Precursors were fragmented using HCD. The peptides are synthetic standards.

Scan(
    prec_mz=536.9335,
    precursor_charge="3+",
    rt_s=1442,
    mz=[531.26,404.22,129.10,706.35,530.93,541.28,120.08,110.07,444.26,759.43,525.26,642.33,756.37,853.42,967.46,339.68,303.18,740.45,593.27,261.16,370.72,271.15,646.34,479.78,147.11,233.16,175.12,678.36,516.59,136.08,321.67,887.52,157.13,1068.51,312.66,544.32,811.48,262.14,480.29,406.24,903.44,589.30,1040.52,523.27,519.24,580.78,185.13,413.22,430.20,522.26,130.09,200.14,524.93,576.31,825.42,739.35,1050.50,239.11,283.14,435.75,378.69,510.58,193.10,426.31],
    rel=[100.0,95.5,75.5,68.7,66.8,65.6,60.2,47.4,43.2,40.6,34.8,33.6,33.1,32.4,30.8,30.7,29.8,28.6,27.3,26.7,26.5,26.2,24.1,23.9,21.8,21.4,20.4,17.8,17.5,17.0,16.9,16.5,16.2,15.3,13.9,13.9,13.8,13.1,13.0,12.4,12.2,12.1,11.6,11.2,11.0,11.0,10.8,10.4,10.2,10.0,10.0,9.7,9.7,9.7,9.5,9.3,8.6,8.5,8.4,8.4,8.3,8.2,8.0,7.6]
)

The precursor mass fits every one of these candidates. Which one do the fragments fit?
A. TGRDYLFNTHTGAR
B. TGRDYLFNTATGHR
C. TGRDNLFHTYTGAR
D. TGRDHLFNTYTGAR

Answer: A

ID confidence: 99%
Explained peaks: y1 = 175.12, y3 = 303.18, y4 = 404.22, y5 = 541.28, y5²⁺ = 271.15, y6 = 642.33, y6²⁺ = 321.67, y7 = 756.37, y7²⁺ = 378.69, y8 = 903.44, b4 = 430.20, b5 = 593.27, b6 = 706.35, b7 = 853.42, b8 = 967.46, b9 = 1068.51, y5-H2O = 523.27, y5-H2O²⁺ = 262.14, y6-H2O²⁺ = 312.66, y7-NH3 = 739.35, b9-H2O = 1050.50, a6 = 678.36, a7 = 825.42, a9 = 1040.52, p-H2O³⁺ = 530.93, p-NH3³⁺ = 531.26, int. LF-CO = 233.16, int. TH = 239.11, int. LF = 261.16, imm(H) = 110.07, imm(F) = 120.08, imm(Y) = 136.08